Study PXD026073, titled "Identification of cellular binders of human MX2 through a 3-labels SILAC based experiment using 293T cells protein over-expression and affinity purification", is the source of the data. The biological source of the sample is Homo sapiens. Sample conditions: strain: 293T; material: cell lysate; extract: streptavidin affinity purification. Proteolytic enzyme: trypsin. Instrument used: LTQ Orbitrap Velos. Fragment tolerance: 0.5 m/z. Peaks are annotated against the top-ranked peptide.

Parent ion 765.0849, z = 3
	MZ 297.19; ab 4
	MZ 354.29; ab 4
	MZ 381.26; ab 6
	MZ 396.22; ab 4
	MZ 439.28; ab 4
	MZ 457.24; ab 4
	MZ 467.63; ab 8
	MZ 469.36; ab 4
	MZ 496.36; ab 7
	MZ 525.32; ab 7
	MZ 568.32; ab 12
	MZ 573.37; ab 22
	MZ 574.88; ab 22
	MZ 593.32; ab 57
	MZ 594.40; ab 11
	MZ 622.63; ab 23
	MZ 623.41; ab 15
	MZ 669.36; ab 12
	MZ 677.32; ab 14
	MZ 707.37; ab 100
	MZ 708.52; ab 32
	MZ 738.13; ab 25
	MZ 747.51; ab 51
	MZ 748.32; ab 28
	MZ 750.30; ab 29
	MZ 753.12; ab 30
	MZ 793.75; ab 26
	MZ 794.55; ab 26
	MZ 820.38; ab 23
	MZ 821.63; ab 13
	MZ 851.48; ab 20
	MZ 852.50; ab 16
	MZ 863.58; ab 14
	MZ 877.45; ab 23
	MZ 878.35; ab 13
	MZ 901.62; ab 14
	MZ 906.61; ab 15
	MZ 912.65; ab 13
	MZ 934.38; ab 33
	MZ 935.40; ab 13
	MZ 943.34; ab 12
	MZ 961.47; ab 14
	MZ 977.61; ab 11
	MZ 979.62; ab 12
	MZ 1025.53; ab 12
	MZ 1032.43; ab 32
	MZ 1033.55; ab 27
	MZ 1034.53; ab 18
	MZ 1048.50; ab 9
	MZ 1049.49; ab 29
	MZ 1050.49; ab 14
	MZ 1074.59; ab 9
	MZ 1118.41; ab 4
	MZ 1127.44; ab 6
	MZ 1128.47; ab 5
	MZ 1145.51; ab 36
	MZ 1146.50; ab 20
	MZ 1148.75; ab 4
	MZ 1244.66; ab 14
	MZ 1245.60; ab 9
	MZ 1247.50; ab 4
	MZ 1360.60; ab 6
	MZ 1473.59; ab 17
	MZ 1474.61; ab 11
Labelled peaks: y3 +SLR[Label:13C(6)] at 381.26; y4 +D at 496.36; y5 +P at 593.32; y5^2+ at 297.19; y6 +N at 707.37; y6^2+ at 354.29; y7 +I at 820.38; y8 +G at 877.45; y8^2+ at 439.28; y9 +G at 934.38; y9^2+ at 467.63; y10 +D at 1049.49; y10^2+ at 525.32; y11 +V at 1148.75; y11^2+ at 574.88; y16^2+ at 863.58; y18^2+ +EV at 977.61; b4 at 469.36; b5 +V at 568.32; b6 +T at 669.36; b8 +YE at 961.47; b9 +A at 1032.43; b10 +I at 1145.51; b10^2+ at 573.37; b11 +V at 1244.66; b14 +DGG at 1473.59; b15^2+ +I at 793.75; b8-H2O at 943.34; b10-H2O at 1127.44; y5 isotope at 594.40; y6 isotope at 708.52; y8 isotope at 878.35; y9 isotope at 935.40; b9 isotope at 1033.55; y10 isotope at 1050.49; b10-H2O isotope at 1128.47; b10 isotope at 1146.50; b11 isotope at 1245.60; b14 isotope at 1474.61
Matches: {"LLLEVTYEAIVDGGINPDSLR[Label:13C(6)]": "very strong"}
Modifications: a heavy SILAC label on R21; Calculated mass: 2292.2309 Da; Precursor error: +0.9 ppm; Share of listed intensity explained: 64%; Species: Homo sapiens